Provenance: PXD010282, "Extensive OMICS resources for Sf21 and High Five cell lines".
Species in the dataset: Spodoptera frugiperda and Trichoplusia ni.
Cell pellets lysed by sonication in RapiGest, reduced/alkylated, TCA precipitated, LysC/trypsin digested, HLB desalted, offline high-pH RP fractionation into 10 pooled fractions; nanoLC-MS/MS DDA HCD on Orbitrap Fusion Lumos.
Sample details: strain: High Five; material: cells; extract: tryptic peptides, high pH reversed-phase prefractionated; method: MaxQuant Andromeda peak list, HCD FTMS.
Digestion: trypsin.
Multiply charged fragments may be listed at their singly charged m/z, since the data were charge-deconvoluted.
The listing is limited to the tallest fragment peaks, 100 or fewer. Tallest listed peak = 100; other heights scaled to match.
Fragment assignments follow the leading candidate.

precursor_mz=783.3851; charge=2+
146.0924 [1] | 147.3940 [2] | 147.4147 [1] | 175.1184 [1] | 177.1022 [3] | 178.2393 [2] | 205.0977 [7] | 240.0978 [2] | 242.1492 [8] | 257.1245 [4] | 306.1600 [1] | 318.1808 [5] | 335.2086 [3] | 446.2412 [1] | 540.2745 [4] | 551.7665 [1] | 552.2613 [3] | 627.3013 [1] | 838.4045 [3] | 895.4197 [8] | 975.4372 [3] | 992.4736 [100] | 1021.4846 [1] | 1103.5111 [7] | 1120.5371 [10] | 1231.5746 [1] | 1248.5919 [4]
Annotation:
- 175.1184: y1
- 177.1022: a2
- 205.0977: b2
- 242.1492: internal LQ
- 257.1245: internal QQ
- 306.1600: y2
- 318.1808: b3
- 446.2412: b4
- 540.2745: y4
- 551.7665: y10-H2O++
- 552.2613: y10-NH3++
- 627.3013: y5
- 838.4045: y7
- 895.4197: y8
- 975.4372: y9-NH3
- 992.4736: y9
- 1103.5111: y10-NH3
- 1120.5371: y10
- 1231.5746: y11-NH3
- 1248.5919: y11
Assignment: GFLQQPGPNSPHMR
Confidence: firm
Alternative assignments: none in contention
PTMs: none; Formula: C68H104N22O19S; Calculated monoisotopic mass: 1564.7569 Da; Matched intensity: 94%; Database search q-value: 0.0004; Peptide ends: one end was not made by the enzyme